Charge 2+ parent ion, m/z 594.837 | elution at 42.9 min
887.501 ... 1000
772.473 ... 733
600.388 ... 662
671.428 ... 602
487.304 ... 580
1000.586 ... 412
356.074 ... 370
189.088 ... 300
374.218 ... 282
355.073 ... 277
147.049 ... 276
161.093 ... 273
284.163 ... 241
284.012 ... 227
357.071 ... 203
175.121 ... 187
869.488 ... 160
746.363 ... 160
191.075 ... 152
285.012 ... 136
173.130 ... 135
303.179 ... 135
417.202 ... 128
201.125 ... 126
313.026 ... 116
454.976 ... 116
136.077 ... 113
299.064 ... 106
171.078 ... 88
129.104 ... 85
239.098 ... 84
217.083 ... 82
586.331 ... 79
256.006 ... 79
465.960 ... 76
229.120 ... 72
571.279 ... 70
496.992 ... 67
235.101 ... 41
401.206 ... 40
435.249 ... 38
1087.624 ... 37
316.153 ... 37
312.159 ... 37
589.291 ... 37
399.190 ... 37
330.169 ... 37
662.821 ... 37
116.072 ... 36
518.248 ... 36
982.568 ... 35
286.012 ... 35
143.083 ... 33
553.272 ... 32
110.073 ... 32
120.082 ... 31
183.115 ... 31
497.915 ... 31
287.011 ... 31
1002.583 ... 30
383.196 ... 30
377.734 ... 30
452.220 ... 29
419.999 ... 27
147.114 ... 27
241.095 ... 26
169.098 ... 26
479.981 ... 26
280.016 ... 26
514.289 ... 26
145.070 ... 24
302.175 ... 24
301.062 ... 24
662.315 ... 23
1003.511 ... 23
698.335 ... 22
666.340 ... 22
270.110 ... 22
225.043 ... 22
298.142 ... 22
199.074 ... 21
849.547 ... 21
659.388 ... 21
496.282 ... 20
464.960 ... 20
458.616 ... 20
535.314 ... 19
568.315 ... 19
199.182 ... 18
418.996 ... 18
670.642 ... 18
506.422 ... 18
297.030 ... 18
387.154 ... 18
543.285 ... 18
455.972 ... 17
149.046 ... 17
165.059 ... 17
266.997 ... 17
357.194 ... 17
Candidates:
  TSLDTAILAQR (secure, 99%)
Elemental formula: C50H89N15O18 | Calculated monoisotopic mass: 1187.6510 Da | Species: Homo sapiens | Order not fixed by the main ion series: none
Peak identities: y(8) at 887.501; y(7) at 772.473; y(5) at 600.388; y(6) at 671.428; y(4) at 487.304; y(9) at 1000.586; b(2) at 189.088; y(3) at 374.218; a(2) at 161.093; b(3)-H2O at 284.163; y(1) at 175.121; y(8)-H2O at 869.488; internal SL-CO at 173.130; y(2) at 303.179; b(4) at 417.202; internal SL at 201.125; b(2)-H2O at 171.078; internal DT at 217.083; precursor-NH3 2+ at 586.331; internal LD at 229.120; b(6)-H2O at 571.279; internal LDTA at 401.206; y(8)-H2O 2+ at 435.249; y(10) at 1087.624; internal SLD at 316.153; internal LDT-H2O at 312.159; b(6) at 589.291; b(4)-H2O at 399.190; internal LDT at 330.169; b(5) at 518.248; y(9)-H2O at 982.568; internal SL-H2O at 183.115; y(7)-H2O 2+ at 377.734; b(3) at 302.175; internal SLD-H2O at 298.142; internal DT-H2O at 199.074; y(10)-H2O 2+ at 535.314; y(3)-NH3 at 357.194

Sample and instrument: Sample species: Homo sapiens. Dissociation method: HCD.